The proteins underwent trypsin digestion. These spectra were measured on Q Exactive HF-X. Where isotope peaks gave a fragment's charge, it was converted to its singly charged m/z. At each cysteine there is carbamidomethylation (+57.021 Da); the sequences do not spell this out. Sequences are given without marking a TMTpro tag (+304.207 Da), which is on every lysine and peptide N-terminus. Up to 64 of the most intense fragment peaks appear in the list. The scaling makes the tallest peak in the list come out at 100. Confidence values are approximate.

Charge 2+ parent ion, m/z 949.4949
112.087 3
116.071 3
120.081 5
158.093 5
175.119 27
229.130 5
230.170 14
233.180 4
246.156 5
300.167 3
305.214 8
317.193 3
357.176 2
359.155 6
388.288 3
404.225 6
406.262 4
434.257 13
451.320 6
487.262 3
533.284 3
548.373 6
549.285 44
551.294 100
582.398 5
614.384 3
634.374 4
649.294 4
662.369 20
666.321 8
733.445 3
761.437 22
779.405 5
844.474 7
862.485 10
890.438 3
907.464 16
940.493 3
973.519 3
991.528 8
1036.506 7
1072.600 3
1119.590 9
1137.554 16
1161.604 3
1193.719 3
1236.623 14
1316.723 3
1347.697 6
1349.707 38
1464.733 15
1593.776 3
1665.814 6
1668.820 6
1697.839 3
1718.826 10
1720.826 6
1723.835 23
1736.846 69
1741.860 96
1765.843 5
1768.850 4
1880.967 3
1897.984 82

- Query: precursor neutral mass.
  Mass (neutral) 1896.975 Da, computed as (m/z − 1.00728) × 2.

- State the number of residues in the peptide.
  Residue count: 14.

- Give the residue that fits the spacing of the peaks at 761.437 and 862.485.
  The gap amounts to 101.048; the matching residue is threonine (T) at residue mass 101.048.

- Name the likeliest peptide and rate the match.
  EDIVTEQIDFSAAR
Est. probability: 99%

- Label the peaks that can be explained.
  175.119: y1 +R | 246.156: y2 +A | 317.193: y3 +A | 404.225: y4 +S | 551.294: y5 +F | 666.321: y6 +D | 779.405: y7 +I | 907.464: y8 +Q | 1036.506: y9 +E | 1137.554: y10 +T | 1236.623: y11 +V | 1349.707: y12 +I | 1464.733: y13 +D | 434.257: b1 +E | 549.285: b2 +D | 662.369: b3 +I | 761.437: b4 +V | 862.485: b5 +T | 991.528: b6 +E | 1119.590: b7 +Q | 1347.697: b9 +ID | 158.093: y1-NH3 | 229.130: y2-NH3 | 300.167: y3-NH3 | 533.284: y5-H2O | 649.294: y6-NH3 | 890.438: y8-NH3 | 844.474: b5-H2O | 973.519: b6-H2O | 406.262: a1 | 634.374: a3 | 733.445: a4 | 940.493: prec-H2O++ | 1897.984: prec | 357.176: QID internal | 359.155: TEQ internal | 112.087: imm. R-NH3 | 120.081: imm. F | 305.214: intact tag

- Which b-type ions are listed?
  b1, b2, b3, b4, b5, b6, b7 and b9.

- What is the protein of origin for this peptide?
  PALM2-AKAP2 fusion protein (PALM2AKAP2, Q9Y2D5), residues 545 to 558.